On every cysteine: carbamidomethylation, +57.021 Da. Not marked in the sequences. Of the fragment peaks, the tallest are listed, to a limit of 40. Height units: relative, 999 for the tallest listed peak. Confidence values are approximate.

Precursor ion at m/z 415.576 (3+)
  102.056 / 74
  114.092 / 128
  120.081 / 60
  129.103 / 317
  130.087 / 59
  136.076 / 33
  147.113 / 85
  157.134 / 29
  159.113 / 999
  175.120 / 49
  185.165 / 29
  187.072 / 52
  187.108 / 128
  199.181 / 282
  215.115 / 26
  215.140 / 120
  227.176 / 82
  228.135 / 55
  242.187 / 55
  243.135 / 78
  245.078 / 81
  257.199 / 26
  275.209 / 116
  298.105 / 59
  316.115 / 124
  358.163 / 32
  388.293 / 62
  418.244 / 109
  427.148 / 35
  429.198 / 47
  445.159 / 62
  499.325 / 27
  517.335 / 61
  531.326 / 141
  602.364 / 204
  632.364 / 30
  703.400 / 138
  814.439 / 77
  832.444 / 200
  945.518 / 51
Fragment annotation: 102.056 E immonium, 129.103 y1-H2O, 130.087 y1-NH3, 147.113 y1, 159.113 a2, 187.072 internal AD, 187.108 b2, 199.181 internal IL-CO, 215.140 internal LE-CO, 227.176 internal IL, 242.187 internal LK, 243.135 internal LE, 245.078 internal DE, 257.199 y2-H2O, 275.209 y2, 298.105 internal EAD-H2O, 316.115 internal EAD, 358.163 internal DEL, 388.293 y3, 429.198 internal LEAD, 445.159 internal EADE, 499.325 y4-H2O, 517.335 y4, 632.364 y5, 703.400 y6, 814.439 y7-H2O, 832.444 y7
Peptide call: SVILEADELKK - secure, 99%
Modified residues: none
Theoretical neutral mass: 1243.7024 Da
Cleavages seen: 8 of 10
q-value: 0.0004
From protein: ABC transporter domain-containing protein (HMPREF9195_02173, A0AA87TDZ1)
Protein positions: 2-12
Residues whose order the peaks leave open: S1-V2

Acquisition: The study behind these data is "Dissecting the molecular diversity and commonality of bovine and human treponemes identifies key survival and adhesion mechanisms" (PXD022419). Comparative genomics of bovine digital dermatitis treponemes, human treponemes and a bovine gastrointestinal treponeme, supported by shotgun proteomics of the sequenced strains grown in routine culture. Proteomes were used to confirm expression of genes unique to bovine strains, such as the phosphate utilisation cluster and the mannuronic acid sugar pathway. Conditions of this sample: organism: Treponema sp. T19; material: cell pellet. Digestion: trypsin. The data come from Q Exactive.